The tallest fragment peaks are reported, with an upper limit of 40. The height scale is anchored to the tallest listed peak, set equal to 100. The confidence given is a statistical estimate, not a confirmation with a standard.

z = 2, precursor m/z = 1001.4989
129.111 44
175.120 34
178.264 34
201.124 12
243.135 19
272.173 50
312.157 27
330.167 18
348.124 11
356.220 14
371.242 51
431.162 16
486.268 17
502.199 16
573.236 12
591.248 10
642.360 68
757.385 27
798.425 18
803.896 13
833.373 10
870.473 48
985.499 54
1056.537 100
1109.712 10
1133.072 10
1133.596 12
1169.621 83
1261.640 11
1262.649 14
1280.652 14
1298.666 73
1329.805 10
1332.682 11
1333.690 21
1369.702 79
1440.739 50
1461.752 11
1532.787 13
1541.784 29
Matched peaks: 175.12 -> y1 +R | 272.17 -> y2 +P | 371.24 -> y3 +V | 486.27 -> y4 +D | 642.36 -> y6 +GV | 757.39 -> y7 +D | 870.47 -> y8 +L | 985.50 -> y9 +D | 1056.54 -> y10 +A | 1169.62 -> y11 +L | 1298.67 -> y12 +E | 1369.70 -> y13 +A | 1440.74 -> y14 +A | 1541.78 -> y15 +T | 201.12 -> b2 +IS | 330.17 -> b3 +E | 833.37 -> b8 | 1280.65 -> y12-H2O | 312.16 -> b3-H2O | 243.14 -> internal-EL | 348.12 -> internal-SEM
Candidates:
#1 ISEMTAAELADLDGVDVPR (prob. 99%)
Mods: none
Error: +5.4 ppm
Matched intensity: 74%
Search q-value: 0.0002
Organism: Rhizobium etli
Residues whose order the peaks leave open: I1-S2, G14-V15

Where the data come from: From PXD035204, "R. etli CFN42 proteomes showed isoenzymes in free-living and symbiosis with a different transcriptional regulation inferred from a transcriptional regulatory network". The sample was obtained from Rhizobium etli CFN 42. Conditions of this sample: strain: CFN42; material: bacteroids from root nodules; setting: symbiosis with Phaseolus vulgaris; time: 18 days post-inoculation. The proteins had been digested by trypsin. MS2 spectra: HCD, acquired on LTQ.